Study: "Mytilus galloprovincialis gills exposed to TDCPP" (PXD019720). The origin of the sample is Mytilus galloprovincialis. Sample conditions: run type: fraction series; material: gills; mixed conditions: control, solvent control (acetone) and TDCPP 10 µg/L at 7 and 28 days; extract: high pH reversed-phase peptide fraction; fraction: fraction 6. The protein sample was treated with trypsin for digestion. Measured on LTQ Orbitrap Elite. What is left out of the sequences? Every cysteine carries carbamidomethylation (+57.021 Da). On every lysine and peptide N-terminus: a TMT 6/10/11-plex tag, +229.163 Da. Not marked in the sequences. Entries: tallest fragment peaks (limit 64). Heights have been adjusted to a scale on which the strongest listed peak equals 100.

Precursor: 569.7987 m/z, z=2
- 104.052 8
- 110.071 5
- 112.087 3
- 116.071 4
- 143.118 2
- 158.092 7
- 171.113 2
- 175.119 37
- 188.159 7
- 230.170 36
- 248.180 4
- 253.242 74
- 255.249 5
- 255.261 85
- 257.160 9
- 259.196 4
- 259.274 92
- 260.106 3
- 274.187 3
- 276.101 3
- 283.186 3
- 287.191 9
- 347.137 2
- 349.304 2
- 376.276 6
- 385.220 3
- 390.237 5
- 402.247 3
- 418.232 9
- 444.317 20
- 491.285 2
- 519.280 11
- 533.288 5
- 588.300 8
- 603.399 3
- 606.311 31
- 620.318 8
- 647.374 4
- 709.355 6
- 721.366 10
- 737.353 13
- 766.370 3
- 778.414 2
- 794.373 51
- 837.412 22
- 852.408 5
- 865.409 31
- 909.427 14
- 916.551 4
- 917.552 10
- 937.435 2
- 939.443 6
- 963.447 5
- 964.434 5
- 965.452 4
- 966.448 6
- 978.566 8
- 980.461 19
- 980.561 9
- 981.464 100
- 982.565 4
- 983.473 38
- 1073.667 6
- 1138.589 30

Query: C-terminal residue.
Residue: arginine (R).

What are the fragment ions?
{"175.119": "y1", "274.187": "y2", "402.247": "y4", "533.288": "y5", "620.318": "y6", "721.366": "y7", "852.408": "y8", "287.191": "b1", "418.232": "b2", "519.280": "b3", "606.311": "b4", "737.353": "b5", "794.373": "b6", "865.409": "b7", "158.092": "y1-NH3", "257.160": "y2-NH3", "385.220": "y4-NH3", "588.300": "b4-H2O", "259.196": "a1", "390.237": "a2", "491.285": "a3", "709.355": "a5", "837.412": "a7", "1138.589": "precursor", "260.106": "internal-MGA", "276.101": "internal-SMG", "347.137": "internal-SMGA", "104.052": "imm(M)", "112.087": "imm(R-NH3)", "230.170": "whole tag"}

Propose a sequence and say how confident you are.
GMTSMGAVR
Match confidence: 99%